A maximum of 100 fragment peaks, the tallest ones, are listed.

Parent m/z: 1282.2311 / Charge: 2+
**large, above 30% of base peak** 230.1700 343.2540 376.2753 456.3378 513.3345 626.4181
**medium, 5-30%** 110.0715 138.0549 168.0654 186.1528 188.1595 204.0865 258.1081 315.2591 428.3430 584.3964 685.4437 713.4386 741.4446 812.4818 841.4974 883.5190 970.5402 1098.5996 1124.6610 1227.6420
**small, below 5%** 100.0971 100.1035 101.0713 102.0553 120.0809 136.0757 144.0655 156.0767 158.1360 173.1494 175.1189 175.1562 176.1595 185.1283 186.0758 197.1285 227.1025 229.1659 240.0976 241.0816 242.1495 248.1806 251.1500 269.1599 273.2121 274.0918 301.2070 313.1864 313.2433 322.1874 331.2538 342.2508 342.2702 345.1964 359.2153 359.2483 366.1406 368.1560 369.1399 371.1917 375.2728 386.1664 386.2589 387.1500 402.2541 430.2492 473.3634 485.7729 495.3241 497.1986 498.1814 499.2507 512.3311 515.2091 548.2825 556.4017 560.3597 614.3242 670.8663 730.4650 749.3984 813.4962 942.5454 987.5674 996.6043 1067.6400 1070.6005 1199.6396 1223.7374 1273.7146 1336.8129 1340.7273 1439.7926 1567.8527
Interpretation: [TMT6plex]-LIQEQEQELVGALAADLHK[TMT6plex]
How sure: 99%
Runners-up: nothing close
PTMs: a TMT 6/10/11-plex tag on the N-terminus and a TMT 6/10/11-plex tag on K19 | Monoisotopic mass: 2562.4423 Da | Precursor error: +2.1 ppm | Explained intensity: 79% | From protein: Aldehyde dehydrogenase, dimeric NADP-preferring (ALDH3A1, P30838) | Position in protein: 36-54 | Taxon: Homo sapiens | Order taken from the database: none
Ions assigned:
cleaved tag: 230.1700
b1: 343.2540
y1: 376.2753
y2: 513.3345
y3: 626.4181
b2: 456.3378
a1: 315.2591
b3: 584.3964
H immonium: 110.0715
b4: 713.4386
b5: 841.4974
internal QE: 258.1081
b8: 1227.6420
y9: 1124.6610
b6: 970.5402
y4: 741.4446
a2: 428.3430
y5: 812.4818
a4: 685.4437
y6: 883.5190
b7: 1098.5996
b9: 1340.7273
internal QE-H2O: 240.0976
internal EQE-H2O: 369.1399
a3: 556.4017
y7: 996.6043
b10: 1439.7926
internal IQ: 242.1495
internal IQE: 371.1917
y10: 1223.7374
Q immonium: 101.0713
a6: 942.5454
internal LH: 251.1500
internal QEQ: 386.1664
y8: 1067.6400
y11: 1336.8129
y1-NH3: 359.2483
y2-H2O: 495.3241
a8: 1199.6396
internal IQEQ: 499.2507
internal EQE: 387.1500
a7: 1070.6005
internal QEQE: 515.2091
E immonium: 102.0553
internal QEQ-H2O: 368.1560
internal AL: 185.1283
parent-NH3(2+): 1273.7146
b12: 1567.8527
internal GALA: 313.1864

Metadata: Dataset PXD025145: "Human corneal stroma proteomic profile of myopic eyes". Sampled organism(s): Homo sapiens. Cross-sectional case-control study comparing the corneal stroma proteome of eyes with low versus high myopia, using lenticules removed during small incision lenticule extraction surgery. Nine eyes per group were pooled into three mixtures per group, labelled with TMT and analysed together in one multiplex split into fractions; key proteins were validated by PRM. Sample conditions: run type: fraction series; material: corneal stroma tissue (surgical lenticule); clinical group: myopia; tmt channels: low myopia (3 pools) and high myopia (3 pools); fraction: fraction 8. Proteins were cut into peptides with trypsin. Run on Q Exactive, fragmented with HCD.